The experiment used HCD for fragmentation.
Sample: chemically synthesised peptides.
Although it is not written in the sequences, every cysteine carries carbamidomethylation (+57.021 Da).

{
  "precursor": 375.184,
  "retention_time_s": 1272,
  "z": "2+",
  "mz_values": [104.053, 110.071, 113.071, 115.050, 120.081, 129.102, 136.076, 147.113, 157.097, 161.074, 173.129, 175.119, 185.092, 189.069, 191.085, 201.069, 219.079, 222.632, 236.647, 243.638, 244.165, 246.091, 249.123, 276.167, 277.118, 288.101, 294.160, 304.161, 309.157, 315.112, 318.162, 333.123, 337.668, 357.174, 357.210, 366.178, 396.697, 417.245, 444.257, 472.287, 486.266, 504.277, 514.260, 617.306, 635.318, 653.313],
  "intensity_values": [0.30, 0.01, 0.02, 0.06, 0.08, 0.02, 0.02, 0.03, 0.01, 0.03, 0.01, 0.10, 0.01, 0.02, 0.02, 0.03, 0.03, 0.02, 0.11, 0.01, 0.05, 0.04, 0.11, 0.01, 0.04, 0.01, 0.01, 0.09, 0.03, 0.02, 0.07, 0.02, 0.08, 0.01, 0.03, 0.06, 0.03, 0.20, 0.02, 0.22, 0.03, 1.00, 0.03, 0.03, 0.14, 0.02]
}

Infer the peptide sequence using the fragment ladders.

For the precursor at m/z 375.184 in charge state 2+, the neutral mass is 748.353 Da.

y-ion series, C-terminus onward, starting at 19.018 (water plus a proton):
y1 175.119: +156.101 = R
y2 304.161: +129.042 = E
y3 417.245: +113.084 = L/I
y4 504.277: +87.032 = S
y5 635.318: +131.041 = M
From the last y ion up to MH+: 114.04 = possibly N, or G + G

Take a proton (1.007) as the start and read the b series from the N-terminus:
b 115.050: +114.043 = possibly N, or G + G
b 246.091: +131.041 = M
b 333.123: +87.032 = S
What remains between the final b ion and the whole peptide (MH+, less water)? 398.23 = a stretch of undetermined residues

These steps get as far as {114.043}MSLER, leaving the gaps open. Each L may be isoleucine.

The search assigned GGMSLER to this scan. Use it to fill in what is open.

114.043: GG, 114.043 by calculation
Peptide mass: 748.354 Da (calculated).

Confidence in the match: firm
Assigned peaks: 504.277 (y4) | 104.053 (imm(M)) | 417.245 (y3) | 635.318 (y5) | 175.119 (y1) | 304.161 (y2) | 337.668 (y6-H2O++) | 318.162 (y5++) | 115.050 (b2) | 366.178 (precursor-H2O++) | 246.091 (b3) | 219.079 (int MS) | 486.266 (y4-H2O) | 309.157 (y5-H2O++) | 161.074 (int GM-CO) | 617.306 (y5-H2O) | 201.069 (int MS-H2O) | 189.069 (int GM) | 333.123 (b4) | 191.085 (int MS-CO) | 315.112 (b4-H2O) | 243.638 (y4-H2O++)